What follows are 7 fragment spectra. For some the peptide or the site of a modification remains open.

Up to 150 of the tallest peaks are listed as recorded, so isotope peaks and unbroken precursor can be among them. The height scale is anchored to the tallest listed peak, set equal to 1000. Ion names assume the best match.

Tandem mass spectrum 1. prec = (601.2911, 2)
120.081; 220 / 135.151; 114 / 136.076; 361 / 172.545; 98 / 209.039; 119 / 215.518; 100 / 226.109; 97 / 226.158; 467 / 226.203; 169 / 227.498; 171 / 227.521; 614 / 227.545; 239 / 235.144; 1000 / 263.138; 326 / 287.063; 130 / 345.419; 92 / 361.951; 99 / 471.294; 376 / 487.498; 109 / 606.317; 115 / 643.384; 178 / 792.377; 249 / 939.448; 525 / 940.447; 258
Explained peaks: y4 471.29, y6 +TA 643.38, y7 +C(mmts) 792.38, y8 +F 939.45, b2 +YV 263.14, a2 235.14, F immonium 120.08, Y immonium 136.08, y8 isotope 940.45
Best candidate: YVFC(mmts)TAPINK
Match confidence: good, 90%
Share of listed intensity explained: 56%
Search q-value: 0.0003
Protein's organism: Homo sapiens

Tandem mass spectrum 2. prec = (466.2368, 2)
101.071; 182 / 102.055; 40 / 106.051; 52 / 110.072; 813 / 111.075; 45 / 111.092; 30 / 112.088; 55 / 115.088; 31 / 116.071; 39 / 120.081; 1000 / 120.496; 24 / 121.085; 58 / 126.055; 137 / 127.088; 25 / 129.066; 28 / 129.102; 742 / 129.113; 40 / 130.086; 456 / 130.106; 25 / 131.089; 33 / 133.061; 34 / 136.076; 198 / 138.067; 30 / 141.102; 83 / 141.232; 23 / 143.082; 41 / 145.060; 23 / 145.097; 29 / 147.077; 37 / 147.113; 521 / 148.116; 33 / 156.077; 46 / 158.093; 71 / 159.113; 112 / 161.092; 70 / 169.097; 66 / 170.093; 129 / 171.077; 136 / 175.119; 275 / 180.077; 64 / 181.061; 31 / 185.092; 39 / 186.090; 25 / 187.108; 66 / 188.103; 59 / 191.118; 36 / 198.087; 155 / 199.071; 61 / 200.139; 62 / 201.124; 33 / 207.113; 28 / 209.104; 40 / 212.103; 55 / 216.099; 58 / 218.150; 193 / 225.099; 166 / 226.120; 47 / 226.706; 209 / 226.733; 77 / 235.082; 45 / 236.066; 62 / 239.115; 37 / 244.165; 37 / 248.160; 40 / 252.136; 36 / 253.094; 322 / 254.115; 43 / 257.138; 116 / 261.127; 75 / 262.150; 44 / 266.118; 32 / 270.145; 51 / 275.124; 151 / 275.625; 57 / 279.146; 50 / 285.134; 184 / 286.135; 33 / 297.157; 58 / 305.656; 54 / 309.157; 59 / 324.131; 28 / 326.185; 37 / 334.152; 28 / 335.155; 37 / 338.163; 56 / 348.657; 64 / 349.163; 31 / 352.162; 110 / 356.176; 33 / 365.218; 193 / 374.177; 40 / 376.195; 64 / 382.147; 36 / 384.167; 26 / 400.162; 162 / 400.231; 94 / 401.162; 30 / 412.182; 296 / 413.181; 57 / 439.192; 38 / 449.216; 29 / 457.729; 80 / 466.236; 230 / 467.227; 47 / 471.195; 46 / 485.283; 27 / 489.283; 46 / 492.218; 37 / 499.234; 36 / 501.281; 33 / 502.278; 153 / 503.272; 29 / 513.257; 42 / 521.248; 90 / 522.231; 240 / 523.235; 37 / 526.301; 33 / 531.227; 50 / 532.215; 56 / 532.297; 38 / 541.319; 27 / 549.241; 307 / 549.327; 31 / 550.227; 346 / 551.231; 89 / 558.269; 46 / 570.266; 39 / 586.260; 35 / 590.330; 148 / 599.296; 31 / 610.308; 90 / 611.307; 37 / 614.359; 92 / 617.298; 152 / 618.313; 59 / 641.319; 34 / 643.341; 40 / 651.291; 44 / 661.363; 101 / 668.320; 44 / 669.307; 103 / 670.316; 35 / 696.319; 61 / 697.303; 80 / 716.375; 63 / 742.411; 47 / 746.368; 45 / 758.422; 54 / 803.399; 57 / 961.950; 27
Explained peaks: y1 +K 147.11, y2 +A 218.15, y3 +F 365.22, y4 +H 502.28, y5 +D 617.30, y5++ 309.16, y6 +V 716.38, y7 +S 803.40, b2 +QS 216.10, y1-H2O 129.10, y1-NH3 130.09, y2-H2O 200.14, y2-NH3 201.12, y5-H2O 599.30, b2-H2O 198.09, b2-NH3 199.07, b3-H2O 297.16, b4-H2O 412.18, b5-H2O 549.24, b5-NH3 550.23, b5-H2O++ 275.12, b6-H2O 696.32, b6-NH3 697.30, b6-H2O++ 348.66, a1 101.07, a2 188.10, parent-NH3++ 457.73, parent++ 466.24, int SV-CO 159.11, int SV-H2O 169.10, int SV 187.11, int DH-CO 225.10, int DH 253.09, int HF-CO 257.14, int HF 285.13, int VDH 352.16, int DHF 400.16, int SVDH 439.19, int VDHF 499.23, H immonium 110.07, F immonium 120.08, H immonium isotope 111.08, F immonium isotope 121.09, y1-H2O isotope 130.11, y1-NH3 isotope 131.09, y1 isotope 148.12, b5-H2O++ isotope 275.63, int HF isotope 286.14, int DHF isotope 401.16, b5-NH3 isotope 551.23
Best candidate: QSVDHFAK
Match confidence: firm, 99%
Share of listed intensity explained: 60%
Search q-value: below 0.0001
Protein's organism: Homo sapiens

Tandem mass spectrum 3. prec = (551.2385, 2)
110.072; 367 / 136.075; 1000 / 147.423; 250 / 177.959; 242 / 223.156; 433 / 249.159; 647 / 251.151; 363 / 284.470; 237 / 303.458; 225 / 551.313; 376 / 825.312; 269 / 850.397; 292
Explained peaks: y7 825.31, a2 249.16, Y immonium 136.08
Best candidate: LYC(mmts)NVDSNK
Match confidence: tentative, 60%

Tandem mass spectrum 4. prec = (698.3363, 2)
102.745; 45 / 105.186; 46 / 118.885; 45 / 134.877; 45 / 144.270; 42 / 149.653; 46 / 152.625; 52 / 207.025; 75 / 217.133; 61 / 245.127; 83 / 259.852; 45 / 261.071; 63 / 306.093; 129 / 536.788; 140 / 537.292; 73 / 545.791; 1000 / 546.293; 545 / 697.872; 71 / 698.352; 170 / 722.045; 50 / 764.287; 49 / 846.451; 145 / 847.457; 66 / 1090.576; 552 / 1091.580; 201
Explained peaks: y8 846.45, y10 +PF 1090.58, y10++ 545.79, b2 +C(mmts)G 207.03, b3 +V 306.09, y10-H2O++ 536.79, int PF-CO 217.13, int PF 245.13, y10-H2O++ isotope 537.29, y10++ isotope 546.29, y8 isotope 847.46, y10 isotope 1091.58
Best candidate: C(mmts)GVPFTDLLDAAK
Match confidence: good, 90%
Share of listed intensity explained: 80%
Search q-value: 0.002
Protein's organism: Homo sapiens

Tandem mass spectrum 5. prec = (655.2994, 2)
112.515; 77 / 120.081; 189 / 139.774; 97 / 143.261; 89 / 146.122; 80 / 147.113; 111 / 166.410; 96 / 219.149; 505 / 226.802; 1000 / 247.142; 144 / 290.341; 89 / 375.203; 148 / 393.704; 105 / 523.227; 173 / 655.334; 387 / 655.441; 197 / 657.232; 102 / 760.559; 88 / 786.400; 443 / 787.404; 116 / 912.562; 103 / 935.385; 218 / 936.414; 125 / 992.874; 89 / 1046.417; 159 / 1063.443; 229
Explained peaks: y1 +K 147.11, y7 786.40, y7++ 393.70, b2 +FV 247.14, b3 +Q 375.20, y9-H2O++ 523.23, a2 219.15, F immonium 120.08, y7 isotope 787.40
Best candidate: FVQC(mmts)PDGELQK
Match confidence: good, 90%
Share of listed intensity explained: 37%
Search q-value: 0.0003
Protein's organism: Homo sapiens

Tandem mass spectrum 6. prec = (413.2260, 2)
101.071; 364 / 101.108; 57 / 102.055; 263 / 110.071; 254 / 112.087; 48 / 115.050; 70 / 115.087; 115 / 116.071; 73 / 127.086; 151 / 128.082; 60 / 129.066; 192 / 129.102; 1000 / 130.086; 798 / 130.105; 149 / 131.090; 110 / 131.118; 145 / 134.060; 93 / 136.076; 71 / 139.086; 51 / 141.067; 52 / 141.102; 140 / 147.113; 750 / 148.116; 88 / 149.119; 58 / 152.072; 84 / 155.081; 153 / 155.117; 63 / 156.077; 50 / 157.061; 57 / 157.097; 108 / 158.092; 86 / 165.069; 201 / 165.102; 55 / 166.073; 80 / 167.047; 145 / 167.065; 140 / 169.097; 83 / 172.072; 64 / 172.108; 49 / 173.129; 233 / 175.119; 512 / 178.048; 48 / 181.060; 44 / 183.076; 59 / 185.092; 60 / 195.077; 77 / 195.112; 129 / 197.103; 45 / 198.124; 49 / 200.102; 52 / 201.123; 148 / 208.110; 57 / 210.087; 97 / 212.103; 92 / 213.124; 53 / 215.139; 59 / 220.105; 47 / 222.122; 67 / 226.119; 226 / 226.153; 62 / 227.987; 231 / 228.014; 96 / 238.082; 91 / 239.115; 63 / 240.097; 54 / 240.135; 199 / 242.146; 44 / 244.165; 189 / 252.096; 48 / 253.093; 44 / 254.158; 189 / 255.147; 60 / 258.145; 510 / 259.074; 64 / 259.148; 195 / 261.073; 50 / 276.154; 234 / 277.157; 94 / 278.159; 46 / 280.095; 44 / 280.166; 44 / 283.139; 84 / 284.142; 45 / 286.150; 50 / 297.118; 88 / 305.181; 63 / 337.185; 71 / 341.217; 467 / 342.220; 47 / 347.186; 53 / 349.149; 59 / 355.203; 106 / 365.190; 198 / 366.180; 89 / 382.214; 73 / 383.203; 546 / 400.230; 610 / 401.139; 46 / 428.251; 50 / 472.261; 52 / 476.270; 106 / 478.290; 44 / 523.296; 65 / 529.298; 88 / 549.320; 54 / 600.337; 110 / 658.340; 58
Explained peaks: y1 +K 147.11, y2 +P 244.17, y3 +P 341.22, y4 +S 428.25, y5 +T 529.30, y6 +A 600.34, b2 +AG 129.07, b3 +P 226.12, y1-H2O 129.10, y1-NH3 130.09, y2-H2O 226.15, b3-H2O 208.11, a2 101.07, a3 198.12, K immonium 101.11, y1-H2O isotope 130.11, y1-NH3 isotope 131.09, y1 isotope 148.12, y3 isotope 342.22
Best candidate: AGPATSPPK
Match confidence: firm, 99%
Share of listed intensity explained: 33%
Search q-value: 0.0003
Protein's organism: Homo sapiens

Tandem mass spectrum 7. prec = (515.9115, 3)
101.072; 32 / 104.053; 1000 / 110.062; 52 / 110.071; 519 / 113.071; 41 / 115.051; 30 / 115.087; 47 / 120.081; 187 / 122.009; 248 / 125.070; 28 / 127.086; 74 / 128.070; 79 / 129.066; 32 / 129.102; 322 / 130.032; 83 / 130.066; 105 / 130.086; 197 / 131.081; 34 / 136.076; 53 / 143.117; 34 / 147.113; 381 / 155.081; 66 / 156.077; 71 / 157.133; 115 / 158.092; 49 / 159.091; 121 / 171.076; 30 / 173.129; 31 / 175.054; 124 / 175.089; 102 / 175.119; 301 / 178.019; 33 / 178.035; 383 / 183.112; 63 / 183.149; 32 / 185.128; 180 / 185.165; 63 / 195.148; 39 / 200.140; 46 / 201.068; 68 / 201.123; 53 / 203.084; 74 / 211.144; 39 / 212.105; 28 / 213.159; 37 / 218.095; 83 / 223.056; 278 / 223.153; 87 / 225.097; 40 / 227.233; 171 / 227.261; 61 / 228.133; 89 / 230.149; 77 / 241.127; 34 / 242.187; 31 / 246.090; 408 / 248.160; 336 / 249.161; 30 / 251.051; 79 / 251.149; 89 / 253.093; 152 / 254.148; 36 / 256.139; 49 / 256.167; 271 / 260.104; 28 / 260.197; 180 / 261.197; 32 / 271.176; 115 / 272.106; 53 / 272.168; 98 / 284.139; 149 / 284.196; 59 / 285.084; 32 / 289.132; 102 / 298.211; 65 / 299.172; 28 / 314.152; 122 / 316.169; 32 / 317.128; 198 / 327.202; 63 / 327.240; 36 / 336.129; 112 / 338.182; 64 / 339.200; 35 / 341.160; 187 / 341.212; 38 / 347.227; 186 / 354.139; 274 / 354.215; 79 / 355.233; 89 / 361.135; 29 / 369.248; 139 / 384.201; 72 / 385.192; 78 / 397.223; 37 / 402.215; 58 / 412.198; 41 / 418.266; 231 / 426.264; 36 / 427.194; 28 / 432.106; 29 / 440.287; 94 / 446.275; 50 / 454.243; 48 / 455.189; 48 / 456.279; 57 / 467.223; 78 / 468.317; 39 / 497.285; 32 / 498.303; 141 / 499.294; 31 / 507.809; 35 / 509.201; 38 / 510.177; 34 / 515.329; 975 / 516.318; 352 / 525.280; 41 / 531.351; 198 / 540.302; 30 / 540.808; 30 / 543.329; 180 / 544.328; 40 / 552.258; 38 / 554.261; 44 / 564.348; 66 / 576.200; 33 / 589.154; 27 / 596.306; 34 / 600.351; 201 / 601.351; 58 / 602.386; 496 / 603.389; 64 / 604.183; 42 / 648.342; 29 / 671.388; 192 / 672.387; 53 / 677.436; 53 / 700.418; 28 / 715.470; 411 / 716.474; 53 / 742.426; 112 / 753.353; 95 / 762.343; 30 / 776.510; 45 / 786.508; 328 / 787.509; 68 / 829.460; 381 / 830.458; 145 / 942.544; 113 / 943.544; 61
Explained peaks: y1 +K 147.11, y2 +L 260.20, y3 +W 446.28, y4 +P 543.33, y4++ 272.17, y5 +G 600.35, y6 +A 671.39, y7 +A 742.43, y8 +S 829.46, y9 +I 942.54, y10++ +H 540.30, y12++ +TD 648.34, b2 +C(mmts)T 251.05, b5 +TDH 604.18, y1-H2O 129.10, y1-NH3 130.09, y2-H2O 242.19, a1 122.01, a2 223.06, int TDH-H2O 336.13, int HIS 338.18, int GPW 341.16, int TDH 354.14, int PWL 397.22, int AGPW 412.20, int GPWL 454.24, int TTDH 455.19, int TDHI 467.22, H immonium 110.07, W immonium 159.09, y10++ isotope 540.81, y4 isotope 544.33, y5 isotope 601.35, y6 isotope 672.39, y8 isotope 830.46, y9 isotope 943.54
Best candidate: C(mmts)TTDHISAAGPWLK
Match confidence: firm, 99%
Share of listed intensity explained: 29%
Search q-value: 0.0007
Protein's organism: Homo sapiens

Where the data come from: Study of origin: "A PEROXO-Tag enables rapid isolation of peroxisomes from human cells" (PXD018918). The sample material stems from Homo sapiens. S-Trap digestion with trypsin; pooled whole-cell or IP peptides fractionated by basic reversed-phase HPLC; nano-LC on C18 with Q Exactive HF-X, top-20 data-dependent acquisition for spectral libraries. Recorded for this sample: strain: HEK293T; material: whole-cell lysate; extract: none (whole-cell digest); pool: Control-PEROXO and HA-PEROXO cells combined, high pH fractionated. The digest was prepared with trypsin. Spectra from Q Exactive HF-X.